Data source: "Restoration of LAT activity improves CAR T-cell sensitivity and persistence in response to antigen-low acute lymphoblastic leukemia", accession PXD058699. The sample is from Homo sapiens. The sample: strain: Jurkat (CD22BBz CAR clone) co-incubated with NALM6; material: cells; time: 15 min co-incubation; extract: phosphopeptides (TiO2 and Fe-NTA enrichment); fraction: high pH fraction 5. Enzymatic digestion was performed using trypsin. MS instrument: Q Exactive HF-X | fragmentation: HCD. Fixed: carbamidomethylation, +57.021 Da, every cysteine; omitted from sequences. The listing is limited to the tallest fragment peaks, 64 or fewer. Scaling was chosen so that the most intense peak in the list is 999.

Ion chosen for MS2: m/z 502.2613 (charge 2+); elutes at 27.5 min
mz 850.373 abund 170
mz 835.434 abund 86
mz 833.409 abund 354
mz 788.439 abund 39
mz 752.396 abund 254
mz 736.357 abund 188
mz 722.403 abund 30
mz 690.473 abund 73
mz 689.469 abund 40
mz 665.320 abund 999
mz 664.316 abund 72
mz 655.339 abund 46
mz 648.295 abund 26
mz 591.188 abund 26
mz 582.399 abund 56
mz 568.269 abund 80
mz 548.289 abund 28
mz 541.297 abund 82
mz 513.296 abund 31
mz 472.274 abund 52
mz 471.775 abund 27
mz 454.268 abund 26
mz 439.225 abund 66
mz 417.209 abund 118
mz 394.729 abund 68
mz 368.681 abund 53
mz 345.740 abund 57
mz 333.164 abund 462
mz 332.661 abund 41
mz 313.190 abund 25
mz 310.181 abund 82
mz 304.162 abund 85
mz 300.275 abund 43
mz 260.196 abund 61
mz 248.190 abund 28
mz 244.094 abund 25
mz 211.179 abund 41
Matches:
#1 GIPAPEEER[Label:13C(6)] (prob. 0.99)
Formula: C36[13C]6H68N12O16
Precursor mass error: +0.3 ppm
Backbone bonds with an ion: 6 of 8
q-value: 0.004
Source protein: Activator of 90 kDa heat shock protein ATPase homolog 1 (AHSA1, O95433)
Protein positions: 306-314
Protein's organism: Homo sapiens
Measured neutral mass: 1002.508 Da
Peaks accounted for: 310.181: y2; 333.164: y5^2; 368.681: y6^2; 417.209: y7^2; 439.225: y3; 568.269: y4; 648.295: y5-NH3; 665.320: y5; 736.357: y6; 833.409: y7